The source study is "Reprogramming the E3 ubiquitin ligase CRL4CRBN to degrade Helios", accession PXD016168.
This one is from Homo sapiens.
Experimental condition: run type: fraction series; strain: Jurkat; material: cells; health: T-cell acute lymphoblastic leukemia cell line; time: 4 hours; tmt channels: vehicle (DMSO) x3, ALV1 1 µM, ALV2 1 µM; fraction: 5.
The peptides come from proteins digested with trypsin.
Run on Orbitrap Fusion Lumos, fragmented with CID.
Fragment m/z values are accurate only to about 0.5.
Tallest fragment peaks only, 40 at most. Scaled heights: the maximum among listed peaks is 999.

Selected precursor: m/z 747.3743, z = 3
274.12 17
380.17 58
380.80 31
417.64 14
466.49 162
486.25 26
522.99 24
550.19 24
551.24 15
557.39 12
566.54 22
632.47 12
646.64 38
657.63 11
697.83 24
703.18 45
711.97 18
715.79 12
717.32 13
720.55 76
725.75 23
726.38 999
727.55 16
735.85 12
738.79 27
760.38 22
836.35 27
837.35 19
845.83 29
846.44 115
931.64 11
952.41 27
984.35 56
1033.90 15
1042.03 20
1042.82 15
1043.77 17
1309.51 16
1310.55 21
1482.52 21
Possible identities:
1) (tmt)-K(tmt)GDGDLSC(cam)INGDM(ox)EVR | very high
Calculated mass: 2239.0979 Da
Cleavages seen: 8 of 15
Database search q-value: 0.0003
Protein match: ATPase family AAA domain-containing protein 2B (ATAD2B, Q9ULI0)
Location: 151-166
Order taken from the database: K1-D3, G4-D5, C8-I9, G11-D12, M13-E14, V15-R16
Fragment matches:
274.12 17 ?
380.17 58 b3(2+)
380.80 31 ?
417.64 14 ?
466.49 162 b5(2+) or y8-H2O(2+)
486.25 26 ?
522.99 24 b6(2+)
550.19 24 y4
551.24 15 ?
557.39 12 ?
566.54 22 b7(2+)
632.47 12 ?
646.64 38 ?
657.63 11 ?
697.83 24 ?
703.18 45 b9(2+)
711.97 18 ?
715.79 12 ?
717.32 13 ?
720.55 76 ?
725.75 23 ?
726.38 999 ?
727.55 16 ?
735.85 12 ?
738.79 27 ?
760.38 22 b10(2+)
836.35 27 y7
837.35 19 ?
845.83 29 b12(2+)
846.44 115 ?
931.64 11 ?
952.41 27 ?
984.35 56 b14(2+)
1033.90 15 ?
1042.03 20 ?
1042.82 15 ?
1043.77 17 ?
1309.51 16 y11
1310.55 21 ?
1482.52 21 ?